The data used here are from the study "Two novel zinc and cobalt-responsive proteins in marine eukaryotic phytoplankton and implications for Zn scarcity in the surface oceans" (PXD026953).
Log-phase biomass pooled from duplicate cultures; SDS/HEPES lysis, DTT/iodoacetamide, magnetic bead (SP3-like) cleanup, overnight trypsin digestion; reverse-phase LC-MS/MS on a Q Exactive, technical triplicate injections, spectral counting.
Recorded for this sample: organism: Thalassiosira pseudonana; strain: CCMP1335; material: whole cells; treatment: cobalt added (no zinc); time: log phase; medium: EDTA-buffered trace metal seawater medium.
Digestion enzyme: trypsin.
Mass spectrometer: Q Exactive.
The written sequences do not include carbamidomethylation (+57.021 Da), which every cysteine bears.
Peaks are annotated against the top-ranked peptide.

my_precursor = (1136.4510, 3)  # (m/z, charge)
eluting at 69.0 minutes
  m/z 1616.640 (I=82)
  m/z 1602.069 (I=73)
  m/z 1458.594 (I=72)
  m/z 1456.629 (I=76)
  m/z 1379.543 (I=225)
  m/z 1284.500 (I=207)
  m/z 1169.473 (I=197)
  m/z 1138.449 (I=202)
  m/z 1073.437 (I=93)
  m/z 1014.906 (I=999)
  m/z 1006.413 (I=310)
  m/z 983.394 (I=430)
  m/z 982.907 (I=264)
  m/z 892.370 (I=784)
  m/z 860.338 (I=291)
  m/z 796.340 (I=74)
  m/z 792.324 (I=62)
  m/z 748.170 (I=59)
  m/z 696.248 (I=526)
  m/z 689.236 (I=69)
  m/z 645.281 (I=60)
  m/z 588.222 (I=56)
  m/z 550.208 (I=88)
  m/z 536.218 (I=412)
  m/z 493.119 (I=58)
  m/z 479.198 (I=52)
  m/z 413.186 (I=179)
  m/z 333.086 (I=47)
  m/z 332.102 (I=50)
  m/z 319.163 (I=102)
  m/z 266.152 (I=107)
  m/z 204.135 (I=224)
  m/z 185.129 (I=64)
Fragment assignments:
204.135  y2 +GK
319.163  y3 +D
479.198  y4 +C
536.218  y5 +G
696.248  y6 +C
892.370  y8 +PV
1006.413  y9 +N
1169.473  y10 +Y
1284.500  y11 +D
1616.640  y14 +CTA
1014.906  y18++
185.129  b2 +IA
792.324  b7
1379.543  b12
982.907  y18-CH4SO++
645.281  b6-H2O
1458.594  b13-H2O
266.152  PPA internal
332.102  GNC internal
333.086  GCD internal
413.186  PPAM[+15.9949] internal
493.119  CGCD internal
Candidate sequences:
  IATDMMEGNCQQPPAM[+15.9949]CTADYNPVCGCDGK	highly likely
Mods: oxidation on M16; Mass error: +4.4 ppm; Backbone bonds with an ion: 13 of 29; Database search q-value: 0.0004; Neutral mass: 3406.331 Da; Order taken from the database: I1-A2, T3-E7, G8-Q12, P13-M16, C17-A19, P23-V24, G29-K30